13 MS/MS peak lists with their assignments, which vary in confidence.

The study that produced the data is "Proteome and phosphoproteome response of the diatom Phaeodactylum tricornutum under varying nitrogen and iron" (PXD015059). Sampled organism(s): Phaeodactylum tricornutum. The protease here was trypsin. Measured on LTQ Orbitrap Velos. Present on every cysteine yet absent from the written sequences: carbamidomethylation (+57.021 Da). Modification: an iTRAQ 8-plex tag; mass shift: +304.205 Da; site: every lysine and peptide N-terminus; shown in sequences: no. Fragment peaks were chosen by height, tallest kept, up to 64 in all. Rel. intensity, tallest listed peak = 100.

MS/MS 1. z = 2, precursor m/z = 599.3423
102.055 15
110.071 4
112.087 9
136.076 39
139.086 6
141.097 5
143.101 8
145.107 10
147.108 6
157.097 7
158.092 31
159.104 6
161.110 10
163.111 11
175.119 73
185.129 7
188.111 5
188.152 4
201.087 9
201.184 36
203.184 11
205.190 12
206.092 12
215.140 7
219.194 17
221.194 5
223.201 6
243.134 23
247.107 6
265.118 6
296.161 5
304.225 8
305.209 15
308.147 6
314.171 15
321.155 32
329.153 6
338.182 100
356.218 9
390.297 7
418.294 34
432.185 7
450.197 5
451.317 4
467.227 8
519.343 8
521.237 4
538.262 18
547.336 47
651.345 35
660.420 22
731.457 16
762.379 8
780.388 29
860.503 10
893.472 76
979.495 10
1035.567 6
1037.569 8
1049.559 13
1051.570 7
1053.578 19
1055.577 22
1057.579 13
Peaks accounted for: none
Rank 1: no confident match

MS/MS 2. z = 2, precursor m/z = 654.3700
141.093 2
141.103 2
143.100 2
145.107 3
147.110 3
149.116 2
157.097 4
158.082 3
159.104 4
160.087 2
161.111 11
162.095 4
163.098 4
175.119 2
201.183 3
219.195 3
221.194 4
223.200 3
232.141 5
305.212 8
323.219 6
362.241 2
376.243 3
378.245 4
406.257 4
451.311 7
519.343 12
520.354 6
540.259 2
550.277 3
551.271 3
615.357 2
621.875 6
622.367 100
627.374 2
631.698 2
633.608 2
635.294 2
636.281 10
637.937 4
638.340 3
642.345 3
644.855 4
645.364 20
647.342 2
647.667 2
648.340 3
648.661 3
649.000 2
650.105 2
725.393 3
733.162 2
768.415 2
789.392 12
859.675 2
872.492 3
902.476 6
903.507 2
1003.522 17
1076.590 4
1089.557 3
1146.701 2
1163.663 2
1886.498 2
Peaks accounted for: [(175.119, "y1"), (232.141, "y2"), (789.392, "y7"), (902.476, "y8"), (406.257, "b1"), (519.343, "b2"), (1076.590, "b7"), (725.393, "y7-CH4SO"), (622.367, "precursor-CH4SO^2"), (645.364, "precursor-H2O^2"), (305.212, "cleaved tag")]
Rank 1: TIPIM(+15.99)AEGR
Chance of being right: 0.35

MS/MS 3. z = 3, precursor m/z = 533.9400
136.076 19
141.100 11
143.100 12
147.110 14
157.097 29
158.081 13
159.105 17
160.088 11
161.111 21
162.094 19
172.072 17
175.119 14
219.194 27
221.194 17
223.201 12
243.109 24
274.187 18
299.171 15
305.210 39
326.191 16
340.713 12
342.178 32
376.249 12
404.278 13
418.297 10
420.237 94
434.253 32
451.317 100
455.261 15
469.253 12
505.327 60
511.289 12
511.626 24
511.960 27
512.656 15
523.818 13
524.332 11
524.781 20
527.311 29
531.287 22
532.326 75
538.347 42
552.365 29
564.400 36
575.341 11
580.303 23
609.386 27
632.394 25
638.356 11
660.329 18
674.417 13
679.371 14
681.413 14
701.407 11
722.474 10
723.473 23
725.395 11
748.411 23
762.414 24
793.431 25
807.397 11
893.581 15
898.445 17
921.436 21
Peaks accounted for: [(175.119, "y1"), (531.287, "y5"), (660.329, "y6"), (807.397, "y7"), (921.436, "y8"), (376.249, "b1"), (580.303, "b3"), (679.371, "b4"), (305.210, "cleaved tag")]
Rank 1: AM(+15.99)GVNFETSPAR
Chance of being right: 0.90
Modified residues: oxidation on M2 | Molecular formula: C61[13C]7H110N19[15N]O22S | Precursor mass error: -3.0 ppm | Taxon: Phaeodactylum tricornutum

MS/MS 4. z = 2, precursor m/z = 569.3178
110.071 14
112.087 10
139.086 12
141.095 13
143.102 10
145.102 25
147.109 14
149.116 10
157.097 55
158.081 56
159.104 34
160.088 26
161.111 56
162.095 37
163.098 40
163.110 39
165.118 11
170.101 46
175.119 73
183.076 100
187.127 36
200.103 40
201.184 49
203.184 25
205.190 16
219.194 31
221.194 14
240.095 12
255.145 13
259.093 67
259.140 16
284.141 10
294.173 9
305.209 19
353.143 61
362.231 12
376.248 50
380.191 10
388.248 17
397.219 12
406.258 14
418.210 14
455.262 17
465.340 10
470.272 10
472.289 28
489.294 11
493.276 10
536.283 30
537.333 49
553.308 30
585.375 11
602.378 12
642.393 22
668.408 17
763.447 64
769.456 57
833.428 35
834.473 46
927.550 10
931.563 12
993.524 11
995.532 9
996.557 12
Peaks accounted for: none
Rank 1: no confident match

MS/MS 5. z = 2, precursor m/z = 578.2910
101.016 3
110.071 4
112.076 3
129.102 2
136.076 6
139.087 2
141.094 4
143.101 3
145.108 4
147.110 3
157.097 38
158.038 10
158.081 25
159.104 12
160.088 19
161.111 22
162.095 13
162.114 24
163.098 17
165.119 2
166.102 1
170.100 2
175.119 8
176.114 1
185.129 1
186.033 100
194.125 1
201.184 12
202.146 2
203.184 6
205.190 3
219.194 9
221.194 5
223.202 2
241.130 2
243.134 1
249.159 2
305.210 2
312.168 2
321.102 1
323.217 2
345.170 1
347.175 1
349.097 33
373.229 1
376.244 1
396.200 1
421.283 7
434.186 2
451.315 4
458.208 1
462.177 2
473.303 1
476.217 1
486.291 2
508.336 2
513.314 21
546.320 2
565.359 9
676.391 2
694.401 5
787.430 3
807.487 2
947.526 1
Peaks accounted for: none
Rank 1: no peptide assigned

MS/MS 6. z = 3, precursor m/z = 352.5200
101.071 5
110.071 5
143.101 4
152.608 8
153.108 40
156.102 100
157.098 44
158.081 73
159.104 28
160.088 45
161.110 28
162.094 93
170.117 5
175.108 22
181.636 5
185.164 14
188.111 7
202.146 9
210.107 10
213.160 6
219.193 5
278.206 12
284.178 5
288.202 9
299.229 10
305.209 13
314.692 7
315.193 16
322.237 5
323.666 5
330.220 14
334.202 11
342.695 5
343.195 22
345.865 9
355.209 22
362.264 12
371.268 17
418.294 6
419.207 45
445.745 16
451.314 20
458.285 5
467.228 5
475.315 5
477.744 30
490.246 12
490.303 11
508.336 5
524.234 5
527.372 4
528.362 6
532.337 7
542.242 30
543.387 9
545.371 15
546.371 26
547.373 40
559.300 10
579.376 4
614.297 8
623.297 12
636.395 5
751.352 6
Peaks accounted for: none
Rank 1: no reliable match

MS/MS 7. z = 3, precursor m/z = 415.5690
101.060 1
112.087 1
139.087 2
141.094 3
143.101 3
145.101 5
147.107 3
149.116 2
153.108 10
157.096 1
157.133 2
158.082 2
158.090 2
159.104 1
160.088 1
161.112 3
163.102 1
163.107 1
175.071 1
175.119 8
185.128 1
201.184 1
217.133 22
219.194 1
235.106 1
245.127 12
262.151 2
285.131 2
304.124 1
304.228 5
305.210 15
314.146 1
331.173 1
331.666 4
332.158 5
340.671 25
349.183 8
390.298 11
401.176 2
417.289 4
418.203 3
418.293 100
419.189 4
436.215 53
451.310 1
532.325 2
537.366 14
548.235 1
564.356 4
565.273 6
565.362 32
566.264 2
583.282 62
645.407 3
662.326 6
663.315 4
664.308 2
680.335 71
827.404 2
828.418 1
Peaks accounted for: [(175.119, "y1"), (262.151, "y2"), (349.183, "y3"), (436.215, "y4"), (583.282, "y5"), (680.335, "y6"), (340.671, "y6^2"), (827.404, "y7"), (418.293, "b1"), (565.362, "b2"), (158.090, "y1-NH3"), (245.127, "y2-NH3"), (331.173, "y3-H2O"), (332.158, "y3-NH3"), (418.203, "y4-H2O"), (419.189, "y4-NH3"), (565.273, "y5-H2O"), (662.326, "y6-H2O"), (663.315, "y6-NH3"), (331.666, "y6-H2O^2"), (390.298, "a1"), (537.366, "a2"), (175.071, "internal SS"), (235.106, "internal FS"), (112.087, "R-NH3 immonium"), (305.210, "cleaved tag")]
Rank 1: LFPFSSSR
Chance of being right: 0.99
Modified residues: only the fixed ones | Molecular formula: C51[13C]7H89N14[15N]O15 | Precursor mass error: -1.3 ppm | Taxon: Phaeodactylum tricornutum

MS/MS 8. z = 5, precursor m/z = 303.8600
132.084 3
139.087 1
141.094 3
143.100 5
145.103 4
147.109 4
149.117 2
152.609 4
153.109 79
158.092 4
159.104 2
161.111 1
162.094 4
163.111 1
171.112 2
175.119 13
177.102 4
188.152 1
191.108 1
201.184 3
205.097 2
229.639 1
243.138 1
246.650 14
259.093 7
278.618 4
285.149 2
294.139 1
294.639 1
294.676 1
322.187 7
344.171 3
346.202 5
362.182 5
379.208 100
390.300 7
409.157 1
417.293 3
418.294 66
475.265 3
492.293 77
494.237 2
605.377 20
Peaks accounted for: none
Rank 1: none found

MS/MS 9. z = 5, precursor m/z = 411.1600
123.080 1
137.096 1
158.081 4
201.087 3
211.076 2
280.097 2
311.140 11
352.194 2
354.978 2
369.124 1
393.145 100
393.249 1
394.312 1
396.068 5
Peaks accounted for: none
Rank 1: unknown

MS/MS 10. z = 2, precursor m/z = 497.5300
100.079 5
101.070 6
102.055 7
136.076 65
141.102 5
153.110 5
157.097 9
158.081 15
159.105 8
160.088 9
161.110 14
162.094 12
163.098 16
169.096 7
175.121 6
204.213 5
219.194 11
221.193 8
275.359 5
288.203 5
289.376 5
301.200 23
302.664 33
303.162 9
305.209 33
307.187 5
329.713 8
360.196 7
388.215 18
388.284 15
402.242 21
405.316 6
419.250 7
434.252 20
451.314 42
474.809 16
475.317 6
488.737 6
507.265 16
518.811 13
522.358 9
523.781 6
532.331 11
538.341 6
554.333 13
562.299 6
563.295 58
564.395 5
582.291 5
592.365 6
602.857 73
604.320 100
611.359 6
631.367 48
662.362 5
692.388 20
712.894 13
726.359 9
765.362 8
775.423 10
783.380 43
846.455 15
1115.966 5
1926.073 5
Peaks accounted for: none
Rank 1: none found

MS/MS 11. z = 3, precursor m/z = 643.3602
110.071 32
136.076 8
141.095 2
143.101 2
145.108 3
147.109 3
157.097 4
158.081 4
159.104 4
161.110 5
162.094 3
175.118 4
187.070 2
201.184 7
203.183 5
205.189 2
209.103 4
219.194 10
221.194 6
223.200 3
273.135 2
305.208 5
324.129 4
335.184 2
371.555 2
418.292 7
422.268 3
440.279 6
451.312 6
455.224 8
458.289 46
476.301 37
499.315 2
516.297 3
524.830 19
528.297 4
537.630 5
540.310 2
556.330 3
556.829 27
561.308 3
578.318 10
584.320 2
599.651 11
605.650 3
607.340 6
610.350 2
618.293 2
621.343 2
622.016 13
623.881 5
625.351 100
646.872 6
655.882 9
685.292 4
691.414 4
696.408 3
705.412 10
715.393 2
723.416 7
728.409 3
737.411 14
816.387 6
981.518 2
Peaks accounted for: none
Rank 1: not identified

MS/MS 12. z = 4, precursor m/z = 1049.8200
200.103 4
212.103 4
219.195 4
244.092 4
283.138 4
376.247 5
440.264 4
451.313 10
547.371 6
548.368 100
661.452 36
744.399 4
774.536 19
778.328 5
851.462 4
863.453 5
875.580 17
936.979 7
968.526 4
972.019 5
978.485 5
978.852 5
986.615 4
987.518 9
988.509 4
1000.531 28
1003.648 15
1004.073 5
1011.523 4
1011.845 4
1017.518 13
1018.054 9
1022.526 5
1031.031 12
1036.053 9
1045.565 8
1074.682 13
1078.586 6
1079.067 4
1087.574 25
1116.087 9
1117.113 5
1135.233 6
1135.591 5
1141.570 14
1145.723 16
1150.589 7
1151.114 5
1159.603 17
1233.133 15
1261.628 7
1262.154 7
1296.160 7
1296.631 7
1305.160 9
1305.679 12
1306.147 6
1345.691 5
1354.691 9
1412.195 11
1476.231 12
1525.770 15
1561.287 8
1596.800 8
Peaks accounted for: none
Rank 1: no reliable match

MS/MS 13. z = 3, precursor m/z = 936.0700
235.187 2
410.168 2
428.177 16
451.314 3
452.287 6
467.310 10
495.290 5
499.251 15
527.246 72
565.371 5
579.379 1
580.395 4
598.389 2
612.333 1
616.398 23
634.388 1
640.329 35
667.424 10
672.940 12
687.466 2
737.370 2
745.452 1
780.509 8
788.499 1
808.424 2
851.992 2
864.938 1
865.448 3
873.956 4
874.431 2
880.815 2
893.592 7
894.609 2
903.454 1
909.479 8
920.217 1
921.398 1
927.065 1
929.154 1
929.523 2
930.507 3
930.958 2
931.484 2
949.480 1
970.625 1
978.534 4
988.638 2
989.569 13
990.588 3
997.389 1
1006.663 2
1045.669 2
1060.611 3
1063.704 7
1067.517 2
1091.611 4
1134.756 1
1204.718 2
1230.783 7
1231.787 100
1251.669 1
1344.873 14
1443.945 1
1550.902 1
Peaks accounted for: none
Rank 1: no reliable match